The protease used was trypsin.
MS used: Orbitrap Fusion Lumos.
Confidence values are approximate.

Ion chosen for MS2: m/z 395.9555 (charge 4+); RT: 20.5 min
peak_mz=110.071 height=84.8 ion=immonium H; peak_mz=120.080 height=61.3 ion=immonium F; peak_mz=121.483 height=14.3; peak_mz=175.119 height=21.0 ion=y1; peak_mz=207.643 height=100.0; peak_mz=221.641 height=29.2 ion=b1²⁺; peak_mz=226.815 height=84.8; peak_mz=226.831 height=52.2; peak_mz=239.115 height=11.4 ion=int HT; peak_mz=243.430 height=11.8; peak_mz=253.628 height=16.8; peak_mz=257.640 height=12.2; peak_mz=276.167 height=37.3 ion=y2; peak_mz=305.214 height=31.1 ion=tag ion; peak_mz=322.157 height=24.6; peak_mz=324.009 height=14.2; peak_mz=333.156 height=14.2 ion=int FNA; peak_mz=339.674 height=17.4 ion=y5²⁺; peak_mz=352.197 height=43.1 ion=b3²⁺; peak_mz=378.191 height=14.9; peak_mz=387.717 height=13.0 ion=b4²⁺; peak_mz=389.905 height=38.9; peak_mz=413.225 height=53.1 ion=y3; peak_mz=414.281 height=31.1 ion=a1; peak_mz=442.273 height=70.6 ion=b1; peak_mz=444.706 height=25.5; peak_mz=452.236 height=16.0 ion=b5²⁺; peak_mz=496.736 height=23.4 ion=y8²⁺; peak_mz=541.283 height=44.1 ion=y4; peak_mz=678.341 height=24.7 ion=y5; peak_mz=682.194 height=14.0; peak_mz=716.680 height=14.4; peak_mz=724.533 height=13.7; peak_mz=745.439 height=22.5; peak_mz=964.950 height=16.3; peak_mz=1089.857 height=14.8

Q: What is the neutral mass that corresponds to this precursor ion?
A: That works out to 1579.793 Da: (m/z − 1.00728) × 4.

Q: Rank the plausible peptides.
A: (tmtpro)-HFNAEHQHTR [confident]